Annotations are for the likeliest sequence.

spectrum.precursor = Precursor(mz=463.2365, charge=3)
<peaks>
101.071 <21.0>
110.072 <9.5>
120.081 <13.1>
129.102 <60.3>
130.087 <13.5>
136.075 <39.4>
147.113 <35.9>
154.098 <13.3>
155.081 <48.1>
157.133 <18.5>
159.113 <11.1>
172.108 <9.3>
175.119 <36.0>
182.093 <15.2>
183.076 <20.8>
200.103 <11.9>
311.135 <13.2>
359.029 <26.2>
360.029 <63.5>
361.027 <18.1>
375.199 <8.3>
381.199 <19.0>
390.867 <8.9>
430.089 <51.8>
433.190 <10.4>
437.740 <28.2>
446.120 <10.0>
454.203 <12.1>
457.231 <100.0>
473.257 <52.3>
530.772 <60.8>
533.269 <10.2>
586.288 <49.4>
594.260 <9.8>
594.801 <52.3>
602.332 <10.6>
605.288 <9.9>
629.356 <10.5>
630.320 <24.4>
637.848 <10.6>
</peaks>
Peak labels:
175.119: y1
375.199: y3
605.288: y5
381.199: y6(2+)
437.740: y7(2+)
473.257: y8(2+)
530.772: y9(2+)
594.801: y10(2+)
630.320: y11(2+)
200.103: b2
586.288: y10-NH3(2+)
182.093: b2-H2O
183.076: b2-NH3
311.135: b3-NH3
101.071: a1
172.108: a2
457.231: p-H2O(3+)
Call: QAQDAIRTEAER, probability 99%
Formula: C55H94N20O22 | Monoisotopic mass: 1386.6852 Da | Mass error: +1.8 ppm | Share of listed intensity explained: 51% | Cleavages seen: 9 of 11 | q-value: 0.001 | Measured neutral mass: 1386.688 Da | Order not fixed by the main ion series: T8-E9, A10-E11

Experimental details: Enzyme: trypsin.